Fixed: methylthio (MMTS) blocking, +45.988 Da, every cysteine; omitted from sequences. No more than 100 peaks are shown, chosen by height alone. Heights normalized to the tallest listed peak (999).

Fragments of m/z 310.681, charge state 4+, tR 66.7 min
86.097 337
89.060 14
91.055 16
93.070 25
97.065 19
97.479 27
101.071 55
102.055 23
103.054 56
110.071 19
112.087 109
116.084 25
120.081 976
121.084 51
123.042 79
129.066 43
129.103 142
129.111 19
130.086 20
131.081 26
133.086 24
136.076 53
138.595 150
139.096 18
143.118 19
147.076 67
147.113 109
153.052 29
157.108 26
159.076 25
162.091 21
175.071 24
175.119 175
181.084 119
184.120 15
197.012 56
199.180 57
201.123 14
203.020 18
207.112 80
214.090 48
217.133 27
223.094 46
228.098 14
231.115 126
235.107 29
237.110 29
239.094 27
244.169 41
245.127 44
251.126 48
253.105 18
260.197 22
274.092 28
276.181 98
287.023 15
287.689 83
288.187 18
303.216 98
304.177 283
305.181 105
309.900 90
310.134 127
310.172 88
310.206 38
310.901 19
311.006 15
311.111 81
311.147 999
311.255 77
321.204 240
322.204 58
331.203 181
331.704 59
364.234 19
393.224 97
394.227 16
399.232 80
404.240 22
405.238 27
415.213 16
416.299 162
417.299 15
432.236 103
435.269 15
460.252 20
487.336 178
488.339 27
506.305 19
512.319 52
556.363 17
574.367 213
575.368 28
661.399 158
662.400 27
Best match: RFQFSSALKR - very strong
PTMs: none; Cleavages seen: 8 of 9; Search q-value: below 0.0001; Protein's organism: Saccharomyces cerevisiae; Observed mass: 1238.695 Da; Residues whose order the peaks leave open: R1-F2
Interpreted peaks: imm F = 120.081 | imm L/I = 86.097 | b2 = 304.177 | y5 = 574.367 | y6++ = 331.203 | y4 = 487.336 | y1 = 175.119 | y3 = 416.299 | y6 = 661.399 | imm R-NH3 = 112.087 | b2 M+1 = 305.181 | b3 = 432.236 | a2 = 276.181 | y2 = 303.216 | y5++ = 287.689 | internal FS-CO = 207.112 | internal SS-CO = 147.076 | y6++ M+1 = 331.704 | imm Q = 101.071 | imm F M+1 = 121.084 | y4++ = 244.169 | internal FS = 235.107 | y5 M+1 = 575.368 | y6 M+1 = 662.400 | y4 M+1 = 488.339 | internal SA-CO = 131.081 | y1-H2O = 157.108 | internal SA = 159.076 | internal SS = 175.071 | a3 = 404.240 | b3-NH3 = 415.213 | y3 M+1 = 417.299

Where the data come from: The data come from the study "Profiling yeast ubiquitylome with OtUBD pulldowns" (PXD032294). Species sampled: Saccharomyces cerevisiae. Conditions of this sample: material: whole cell lysate, affinity pulldown eluate; medium: YPD; time: mid-exponential phase. The proteins had been digested by trypsin. Spectra from Q Exactive.